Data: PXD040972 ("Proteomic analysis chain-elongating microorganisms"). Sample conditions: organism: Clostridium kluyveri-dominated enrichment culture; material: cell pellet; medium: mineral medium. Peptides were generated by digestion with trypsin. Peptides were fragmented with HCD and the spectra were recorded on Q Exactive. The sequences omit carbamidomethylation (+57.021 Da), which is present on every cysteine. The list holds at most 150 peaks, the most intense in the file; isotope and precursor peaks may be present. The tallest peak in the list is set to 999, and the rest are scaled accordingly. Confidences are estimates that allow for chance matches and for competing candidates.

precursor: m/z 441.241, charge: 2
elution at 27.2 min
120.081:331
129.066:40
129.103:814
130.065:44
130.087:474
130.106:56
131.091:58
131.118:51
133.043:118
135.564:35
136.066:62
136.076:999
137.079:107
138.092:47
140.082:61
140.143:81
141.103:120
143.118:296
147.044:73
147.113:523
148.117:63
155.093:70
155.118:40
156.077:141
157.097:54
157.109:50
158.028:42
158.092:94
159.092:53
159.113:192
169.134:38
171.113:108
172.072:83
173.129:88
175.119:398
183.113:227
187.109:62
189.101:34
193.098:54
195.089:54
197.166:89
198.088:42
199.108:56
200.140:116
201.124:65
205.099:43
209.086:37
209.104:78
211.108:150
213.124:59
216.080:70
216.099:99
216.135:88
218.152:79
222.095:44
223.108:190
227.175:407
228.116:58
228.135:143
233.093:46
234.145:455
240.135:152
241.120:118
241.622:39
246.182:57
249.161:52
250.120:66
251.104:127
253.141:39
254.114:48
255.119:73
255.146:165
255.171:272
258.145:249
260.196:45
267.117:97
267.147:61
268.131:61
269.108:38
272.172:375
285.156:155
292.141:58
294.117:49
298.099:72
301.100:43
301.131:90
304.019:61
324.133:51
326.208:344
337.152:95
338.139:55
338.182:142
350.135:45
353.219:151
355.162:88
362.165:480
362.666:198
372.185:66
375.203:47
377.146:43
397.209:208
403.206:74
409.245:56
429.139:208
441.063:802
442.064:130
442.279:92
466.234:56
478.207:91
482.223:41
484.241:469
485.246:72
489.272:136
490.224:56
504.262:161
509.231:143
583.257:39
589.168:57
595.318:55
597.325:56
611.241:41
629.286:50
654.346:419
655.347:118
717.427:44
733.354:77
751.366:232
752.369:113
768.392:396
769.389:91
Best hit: INGLSYSK
Confidence: tentative, 45%
Close rivals: LNGLSYSK [tentative, 45%]
Neutral mass: 880.467 Da
Peaks accounted for (best match): 129.103 = y(1)-H2O, 130.087 = y(1)-NH3, 130.106 = y(1)-H2O iso1, 131.091 = y(1)-NH3 iso1, 136.076 = imm Y, 137.079 = imm Y iso1, 147.113 = y(1), 148.117 = y(1) iso1, 200.140 = a(2), 211.108 = b(2)-NH3, 216.135 = y(2)-H2O, 228.135 = b(2), 234.145 = y(2), 240.135 = int(GLS-H2O), 258.145 = int(GLS), 267.147 = b(3)-H2O, 268.131 = b(3)-NH3, 285.156 = b(3), 397.209 = y(3), 466.234 = y(4)-H2O, 484.241 = y(4), 485.246 = y(4) iso1, 597.325 = y(5), 654.346 = y(6), 655.347 = y(6) iso1, 751.366 = y(7)-NH3, 752.369 = y(7)-NH3 iso1, 768.392 = y(7), 769.389 = y(7) iso1